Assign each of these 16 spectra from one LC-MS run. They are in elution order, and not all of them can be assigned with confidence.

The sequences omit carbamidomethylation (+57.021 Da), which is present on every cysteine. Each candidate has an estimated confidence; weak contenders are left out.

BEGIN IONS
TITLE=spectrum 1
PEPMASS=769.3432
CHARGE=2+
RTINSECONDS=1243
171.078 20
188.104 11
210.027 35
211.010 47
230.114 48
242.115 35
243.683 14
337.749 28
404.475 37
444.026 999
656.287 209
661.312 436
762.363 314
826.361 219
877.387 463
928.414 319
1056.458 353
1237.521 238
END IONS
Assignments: 661.312 y_7; 762.363 y_8 +T; 1237.521 y_12; 230.114 b_3 +TAG; 877.387 b_9; 242.115 internal PSG
Assignment: TAGASCIDTPSGDASK, probability 90%
Modified residues: only the fixed ones
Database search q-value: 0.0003
Measured neutral mass: 1536.672 Da

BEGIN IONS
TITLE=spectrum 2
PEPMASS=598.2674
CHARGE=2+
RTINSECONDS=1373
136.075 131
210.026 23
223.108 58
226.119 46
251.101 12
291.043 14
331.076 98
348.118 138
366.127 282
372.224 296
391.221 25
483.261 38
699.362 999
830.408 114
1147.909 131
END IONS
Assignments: 372.224 y_3 +PQK; 699.362 y_6 +PTE; 830.408 y_7 +M; 251.101 b_2 +YS; 366.127 b_3 +D; 348.118 b_3-H2O; 223.108 a_2; 226.119 internal PQ; 136.075 imm(Y)
Assignment: YSDMPTEPQK, probability 90%
Modified residues: none
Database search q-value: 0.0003
Measured neutral mass: 1194.520 Da

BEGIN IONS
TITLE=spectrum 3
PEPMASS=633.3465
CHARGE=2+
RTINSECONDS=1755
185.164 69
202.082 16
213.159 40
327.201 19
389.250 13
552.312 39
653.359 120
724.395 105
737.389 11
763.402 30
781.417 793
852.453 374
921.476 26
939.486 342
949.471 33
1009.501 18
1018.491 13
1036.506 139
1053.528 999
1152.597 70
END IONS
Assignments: 389.250 y_3 +TIR; 552.312 y_4 +Y; 653.359 y_5 +T; 724.395 y_6 +A; 781.417 y_7 +G; 852.453 y_8 +A; 939.486 y_9 +S; 1053.528 y_10 +N; 1152.597 y_11 +V; 213.159 b_2 +IV; 327.201 b_3 +N; 763.402 y_7-H2O; 921.476 y_9-H2O; 1036.506 y_10-NH3; 185.164 a_2; 202.082 internal NS
Assignment: IVNSAGATYTIR, probability 99%
Modified residues: none
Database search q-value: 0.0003
Measured neutral mass: 1264.678 Da

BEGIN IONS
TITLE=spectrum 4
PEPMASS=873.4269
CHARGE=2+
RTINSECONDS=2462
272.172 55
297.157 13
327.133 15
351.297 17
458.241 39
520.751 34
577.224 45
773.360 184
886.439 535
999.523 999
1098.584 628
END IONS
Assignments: 272.172 y_2 +PR; 458.241 y_4 +GE; 773.360 y_7 +NSN; 886.439 y_8 +L; 999.523 y_9 +I; 1098.584 y_10 +V; 577.224 b_5
Assignment: FDENAAVILNSNGEPR, probability 90%
Modified residues: none
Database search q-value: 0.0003
Measured neutral mass: 1744.839 Da

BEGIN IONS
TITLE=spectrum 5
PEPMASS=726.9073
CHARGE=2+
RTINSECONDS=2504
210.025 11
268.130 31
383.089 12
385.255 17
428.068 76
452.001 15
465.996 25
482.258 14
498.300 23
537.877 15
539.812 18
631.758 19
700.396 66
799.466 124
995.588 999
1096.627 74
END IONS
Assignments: 385.255 y_3 +LPR; 700.396 y_6 +TVD; 799.466 y_7 +V; 995.588 y_9 +PV; 498.300 y_9^2; 1096.627 y_10 +T; 539.812 y_10-H2O^2; 482.258 internal PSTPV
Assignment: TAPSTPVVTVDLPR, probability 90%
Modified residues: none
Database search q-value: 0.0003
Measured neutral mass: 1451.800 Da

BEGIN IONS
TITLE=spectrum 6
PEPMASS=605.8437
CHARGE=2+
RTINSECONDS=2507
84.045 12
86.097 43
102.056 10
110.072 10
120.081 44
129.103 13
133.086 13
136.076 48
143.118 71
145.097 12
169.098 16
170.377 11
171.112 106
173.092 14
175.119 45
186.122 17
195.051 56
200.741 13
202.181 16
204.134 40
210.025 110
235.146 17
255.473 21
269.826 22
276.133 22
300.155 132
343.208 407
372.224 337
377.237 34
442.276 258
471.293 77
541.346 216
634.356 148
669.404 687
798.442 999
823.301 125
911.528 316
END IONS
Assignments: 175.119 y_1 +R; 343.208 y_3 +PA; 442.276 y_4 +V; 541.346 y_5 +V; 669.404 y_6 +Q; 798.442 y_7 +E; 911.528 y_8 +L; 171.112 b_2 +GL; 300.155 b_3 +E; 143.118 a_2; 169.098 internal PA; 84.045 imm(E-H2O); 86.097 imm(L/I); 102.056 imm(E)
Assignment: GLELEQVVPAR, probability 99%
Modified residues: none
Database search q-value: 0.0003
Measured neutral mass: 1209.673 Da

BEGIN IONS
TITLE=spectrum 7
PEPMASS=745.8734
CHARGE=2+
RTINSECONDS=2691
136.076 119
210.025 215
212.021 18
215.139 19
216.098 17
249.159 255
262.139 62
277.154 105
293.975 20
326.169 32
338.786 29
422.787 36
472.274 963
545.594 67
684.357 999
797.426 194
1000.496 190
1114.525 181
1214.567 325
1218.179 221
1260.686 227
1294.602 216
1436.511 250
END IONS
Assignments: 262.139 y_2 +DK; 472.274 y_4 +PL; 684.357 y_6 +PD; 797.426 y_7 +I; 1214.567 y_11; 277.154 b_2 +YL; 249.159 a_2; 215.139 internal LT; 216.098 internal TN; 326.169 internal DIP; 136.076 imm(Y)
Assignment: YLTNSDIPDPLDK, probability 90%
Modified residues: none
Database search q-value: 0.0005
Measured neutral mass: 1489.732 Da

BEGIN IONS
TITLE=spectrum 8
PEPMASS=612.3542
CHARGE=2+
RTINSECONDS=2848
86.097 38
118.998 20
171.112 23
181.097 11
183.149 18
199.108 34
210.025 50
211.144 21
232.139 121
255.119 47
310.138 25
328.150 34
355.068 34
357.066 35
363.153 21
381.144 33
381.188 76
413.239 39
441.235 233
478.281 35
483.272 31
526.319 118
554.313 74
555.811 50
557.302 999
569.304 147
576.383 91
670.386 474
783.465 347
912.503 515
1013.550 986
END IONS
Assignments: 232.139 y_2 +GR; 557.302 y_5 +PLD; 670.386 y_6 +L; 783.465 y_7 +L; 912.503 y_8 +E; 1013.550 y_9 +T; 555.811 y_10^2 +P; 211.144 b_2 +IP; 441.235 b_4 +TE; 554.313 b_5 +L; 183.149 a_2; 413.239 a_4; 526.319 a_5; 171.112 internal PT-CO; 181.097 internal PT-H2O; 199.108 internal PT; 310.138 internal PTE-H2O; 328.150 internal PTE; 86.097 imm(L/I)
Assignment: IPTELLPLDGR, probability 99%
Modified residues: none
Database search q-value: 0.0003
Measured neutral mass: 1222.694 Da

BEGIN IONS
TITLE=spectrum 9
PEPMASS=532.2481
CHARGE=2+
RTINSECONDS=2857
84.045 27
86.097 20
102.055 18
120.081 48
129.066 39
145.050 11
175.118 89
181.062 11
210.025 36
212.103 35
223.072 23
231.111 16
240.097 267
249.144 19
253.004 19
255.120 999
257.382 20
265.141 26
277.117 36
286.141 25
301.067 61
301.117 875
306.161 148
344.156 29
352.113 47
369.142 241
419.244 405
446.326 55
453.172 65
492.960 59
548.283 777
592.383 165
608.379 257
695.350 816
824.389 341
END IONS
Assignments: 175.118 y_1 +R; 306.161 y_2 +M; 419.244 y_3 +L; 548.283 y_4 +E; 695.350 y_5 +F; 824.389 y_6 +E; 240.097 b_2 +(-17.03)-QQ; 369.142 b_3 +E; 223.072 b_2-NH3; 352.113 b_3-NH3; 84.045 a_1; 212.103 a_2; 277.117 internal EF; 86.097 imm(L/I); 102.055 imm(E); 120.081 imm(F)
Assignment: (-17.03)-QQEFELMR, probability 99%
Modified residues: cyclisation to pyroglutamate on the N-terminus
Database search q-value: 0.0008
Measured neutral mass: 1062.482 Da

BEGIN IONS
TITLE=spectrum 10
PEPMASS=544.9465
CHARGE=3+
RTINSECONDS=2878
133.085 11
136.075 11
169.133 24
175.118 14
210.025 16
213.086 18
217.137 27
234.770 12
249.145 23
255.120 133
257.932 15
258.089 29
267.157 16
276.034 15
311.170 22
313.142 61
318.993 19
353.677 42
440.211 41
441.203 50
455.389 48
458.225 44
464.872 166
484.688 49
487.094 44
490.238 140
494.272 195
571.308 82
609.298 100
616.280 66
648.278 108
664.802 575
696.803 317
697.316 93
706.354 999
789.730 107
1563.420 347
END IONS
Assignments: 175.118 y_1 +R; 494.272 y_4 +ATF; 609.298 y_5 +D; 706.354 y_6 +P; 353.677 y_6^2; 458.225 b_4; 571.308 b_5 +I; 311.170 b_3-H2O; 440.211 b_4-H2O; 441.203 b_4-NH3
Assignment: QSIEILQDPDATFR, probability 90%
Modified residues: none
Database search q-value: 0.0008
Measured neutral mass: 1631.818 Da

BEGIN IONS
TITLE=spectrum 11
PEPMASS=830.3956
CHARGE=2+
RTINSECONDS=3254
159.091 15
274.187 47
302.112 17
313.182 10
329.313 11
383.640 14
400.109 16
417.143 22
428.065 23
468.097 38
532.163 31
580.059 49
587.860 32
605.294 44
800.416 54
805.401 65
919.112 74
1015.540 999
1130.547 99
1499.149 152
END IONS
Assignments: 274.187 y_2 +VR; 605.294 y_5 +TDD; 805.401 y_7 +TV; 1015.540 y_9 +PL; 1130.547 y_10 +D; 302.112 internal DW; 417.143 internal DWD; 532.163 internal DWDD; 159.091 imm(W)
Assignment: IDWDDPLTVTDDVR, probability 90%
Modified residues: none
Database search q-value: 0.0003
Measured neutral mass: 1658.777 Da

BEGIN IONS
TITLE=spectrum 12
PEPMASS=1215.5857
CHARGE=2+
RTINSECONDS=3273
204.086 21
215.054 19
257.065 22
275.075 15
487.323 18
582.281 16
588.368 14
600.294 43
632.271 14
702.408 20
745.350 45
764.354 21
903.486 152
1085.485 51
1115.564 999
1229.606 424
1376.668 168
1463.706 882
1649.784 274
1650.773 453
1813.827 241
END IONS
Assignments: 487.323 y_5; 588.368 y_6 +T; 702.408 y_7 +N; 903.486 y_9 +SN; 1115.564 y_11 +PD; 1229.606 y_12 +N; 1376.668 y_13 +F; 1463.706 y_14 +S; 1649.784 y_15 +W; 600.294 b_7-H2O
Assignment: TTGISSAYWSFNPDSNNTGGLLK, probability 90%
Modified residues: none
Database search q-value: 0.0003
Measured neutral mass: 2429.157 Da

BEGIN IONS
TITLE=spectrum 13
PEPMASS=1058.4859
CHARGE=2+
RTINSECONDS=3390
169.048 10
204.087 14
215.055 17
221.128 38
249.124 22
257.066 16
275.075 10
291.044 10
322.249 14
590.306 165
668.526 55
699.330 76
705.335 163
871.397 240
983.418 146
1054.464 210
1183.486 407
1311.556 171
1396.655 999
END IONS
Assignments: 590.306 y_5; 705.335 y_6 +D; 983.418 y_8 +YD; 1054.464 y_9 +A; 1183.486 y_10 +E; 1311.556 y_11 +Q; 249.124 b_2 +TF; 221.128 a_2
Assignment: TFINDTLQEAYDDGTWAR, probability 90%
Modified residues: none
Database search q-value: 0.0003
Measured neutral mass: 2114.957 Da

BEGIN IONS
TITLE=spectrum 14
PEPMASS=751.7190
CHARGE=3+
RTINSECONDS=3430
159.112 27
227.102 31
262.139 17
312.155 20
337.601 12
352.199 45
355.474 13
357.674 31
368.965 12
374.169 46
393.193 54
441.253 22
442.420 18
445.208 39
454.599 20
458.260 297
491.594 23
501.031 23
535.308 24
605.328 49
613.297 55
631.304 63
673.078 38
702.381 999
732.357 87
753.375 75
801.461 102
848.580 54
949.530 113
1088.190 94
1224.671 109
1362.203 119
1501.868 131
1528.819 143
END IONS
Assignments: 262.139 y_2 +DK; 458.260 y_4 +PV; 605.328 y_5 +F; 702.381 y_6 +P; 631.304 b_6; 613.297 b_6-H2O; 159.112 a_2; 227.102 internal PE; 312.155 internal PVD; 374.169 internal PEF; 445.208 internal PEFA
Assignment: SVPEFASVTAQSTFVPFPVDK, probability 90%
Modified residues: none
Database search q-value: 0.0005
Measured neutral mass: 2252.135 Da

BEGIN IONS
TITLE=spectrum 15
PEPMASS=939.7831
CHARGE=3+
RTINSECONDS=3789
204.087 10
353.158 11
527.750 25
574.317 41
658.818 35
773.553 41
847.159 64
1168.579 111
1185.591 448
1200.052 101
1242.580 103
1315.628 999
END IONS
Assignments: 574.317 y_6; 1315.628 y_13; 1185.591 b_12; 1168.579 b_12-NH3
Assignment: LPAGNDAFQGTLWMPWSNGAEIADGAK, probability 60%
Measured neutral mass: 2816.327 Da

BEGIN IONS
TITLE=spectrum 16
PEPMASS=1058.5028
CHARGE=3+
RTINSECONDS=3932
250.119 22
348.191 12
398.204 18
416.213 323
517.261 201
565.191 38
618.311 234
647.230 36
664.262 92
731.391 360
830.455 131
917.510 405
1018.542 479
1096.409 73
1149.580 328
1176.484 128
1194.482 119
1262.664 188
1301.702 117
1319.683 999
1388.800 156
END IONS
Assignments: 416.213 y_4; 517.261 y_5 +T; 618.311 y_6 +T; 731.391 y_7 +L; 830.455 y_8 +V; 1018.542 y_10 +TS; 1149.580 y_11 +M; 1262.664 y_12 +L; 1319.683 y_13 +G; 565.191 b_5; 664.262 b_6 +V; 1194.482 b_11; 398.204 y_4-H2O; 647.230 b_6-NH3; 1176.484 b_11-H2O; 250.119 a_2
Assignment: NYDGDVQSDTVAQGFGSLGLMTSVLTTPDGK, probability 90%
Modified residues: none
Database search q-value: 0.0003
Measured neutral mass: 3172.487 Da

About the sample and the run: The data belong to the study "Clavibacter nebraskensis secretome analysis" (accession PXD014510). Sample species: Clavibacter nebraskensis NCPPB 2581. Recorded for this sample: material: bacterial secretome; strain: DOAB232 (weakly aggressive); medium: tomato xylem sap (non-host). Proteins were subjected to digestion with trypsin. The instrument used was Q Exactive.